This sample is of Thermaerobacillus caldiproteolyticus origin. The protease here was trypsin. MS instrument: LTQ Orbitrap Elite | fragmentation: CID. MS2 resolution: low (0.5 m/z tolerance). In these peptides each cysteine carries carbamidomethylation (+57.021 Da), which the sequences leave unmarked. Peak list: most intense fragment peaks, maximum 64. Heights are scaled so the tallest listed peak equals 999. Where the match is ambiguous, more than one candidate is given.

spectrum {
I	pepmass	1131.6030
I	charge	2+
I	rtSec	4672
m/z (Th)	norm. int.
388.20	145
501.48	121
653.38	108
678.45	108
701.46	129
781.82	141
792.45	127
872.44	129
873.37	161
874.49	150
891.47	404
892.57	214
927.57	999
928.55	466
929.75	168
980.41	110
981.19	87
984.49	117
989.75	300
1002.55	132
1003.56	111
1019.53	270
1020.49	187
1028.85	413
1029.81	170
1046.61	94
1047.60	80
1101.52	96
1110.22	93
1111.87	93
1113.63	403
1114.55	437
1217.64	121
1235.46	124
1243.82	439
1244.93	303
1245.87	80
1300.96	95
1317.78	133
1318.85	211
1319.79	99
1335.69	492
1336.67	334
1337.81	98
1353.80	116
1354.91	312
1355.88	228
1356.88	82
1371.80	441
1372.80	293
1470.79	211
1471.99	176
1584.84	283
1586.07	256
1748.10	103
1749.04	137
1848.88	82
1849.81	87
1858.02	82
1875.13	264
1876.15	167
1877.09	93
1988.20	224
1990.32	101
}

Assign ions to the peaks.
{"388.20": "y3 +LQK", "501.48": "y4 +I", "701.46": "y6 +SL", "927.57": "y8 +PE", "1243.82": "y11 +NTT", "1371.80": "y12 +Q", "1470.79": "y13 +V", "1584.84": "y14 +N", "1748.10": "y15 +Y", "1848.88": "y16 +T", "1046.61": "y18^2 +DK", "678.45": "b6", "792.45": "b7 +N", "891.47": "b8 +V", "1019.53": "b9 +Q", "1335.69": "b12 +NTT", "1875.13": "b17", "1988.20": "b18 +L", "1353.80": "y12-18", "1002.55": "b9-17", "1217.64": "b11-17", "1858.02": "b17-17", "892.57": "b8 iso1", "928.55": "y8 iso1", "1020.49": "b9 iso1", "1244.93": "y11 iso1", "1336.67": "b12 iso1", "1372.80": "y12 iso1", "1749.04": "y15 iso1", "1849.81": "y16 iso1", "1876.15": "b17 iso1"}

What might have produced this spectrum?
  IGDKTYNVQNTTPESLILQK 99%

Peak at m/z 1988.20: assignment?
At m/z 1988.20 the ion is b18, which denotes the first 18 residues (IGDKTYNVQNTTPESLIL), charge 1+.

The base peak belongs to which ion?
The peak at m/z 927.57 comes from y8, that is, the last 8 residues (PESLILQK), charge 1+.